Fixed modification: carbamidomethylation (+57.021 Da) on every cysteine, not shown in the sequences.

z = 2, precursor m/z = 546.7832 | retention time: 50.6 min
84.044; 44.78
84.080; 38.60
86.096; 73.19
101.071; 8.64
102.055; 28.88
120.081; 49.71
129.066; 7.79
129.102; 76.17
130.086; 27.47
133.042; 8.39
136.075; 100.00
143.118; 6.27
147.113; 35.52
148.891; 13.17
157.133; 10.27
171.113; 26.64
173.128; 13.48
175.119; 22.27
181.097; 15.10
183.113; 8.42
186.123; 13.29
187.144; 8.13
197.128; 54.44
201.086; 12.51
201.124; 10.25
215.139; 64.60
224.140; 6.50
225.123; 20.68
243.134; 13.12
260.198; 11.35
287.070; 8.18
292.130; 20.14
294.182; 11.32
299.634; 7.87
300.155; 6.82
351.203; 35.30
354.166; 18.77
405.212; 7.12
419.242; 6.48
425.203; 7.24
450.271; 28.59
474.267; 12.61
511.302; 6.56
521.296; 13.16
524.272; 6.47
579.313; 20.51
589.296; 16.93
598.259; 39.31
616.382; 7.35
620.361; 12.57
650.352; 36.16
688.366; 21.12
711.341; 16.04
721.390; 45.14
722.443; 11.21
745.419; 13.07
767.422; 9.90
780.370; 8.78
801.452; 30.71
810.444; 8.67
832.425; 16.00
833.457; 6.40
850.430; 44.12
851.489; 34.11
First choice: ELEAAEVGFK
Match probability: 99%
Could also be: none
PTMs: none | Molecular formula: C49H77N11O17 | Monoisotopic mass: 1091.5499 Da | Error: +1.8 ppm | Share of listed intensity explained: 53% | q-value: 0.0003 | Source protein: Protein ACTIVITY OF BC1 COMPLEX KINASE 8 (KIW84_071400, A0A9D4VIQ1) | Measured neutral mass: 1091.552 Da
Peak annotations: 84.044 -> E-H2O immonium, 84.080 -> K-NH3 immonium, 86.096 -> L/I immonium, 102.055 -> a1, 120.081 -> F immonium, 129.102 -> y1-H2O, 130.086 -> y1-NH3, 147.113 -> y1, 201.086 -> internal-EA, 215.139 -> a2, 225.123 -> b2-H2O, 243.134 -> b2, 294.182 -> y2, 300.155 -> internal-AEV, 351.203 -> y3, 354.166 -> b3-H2O, 425.203 -> b4-H2O, 450.271 -> y4, 579.313 -> y5, 650.352 -> y6, 721.390 -> y7, 832.425 -> y8-H2O, 850.430 -> y8

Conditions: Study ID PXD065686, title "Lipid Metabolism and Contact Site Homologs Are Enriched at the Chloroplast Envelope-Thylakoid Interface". Species of origin: Lathyrus oleraceus. Experimental condition: material: chloroplast membrane fraction; extract: sucrose gradient membrane fraction, in-gel tryptic digest. Peptides were generated by digestion with trypsin. Instrument of acquisition: Orbitrap Eclipse.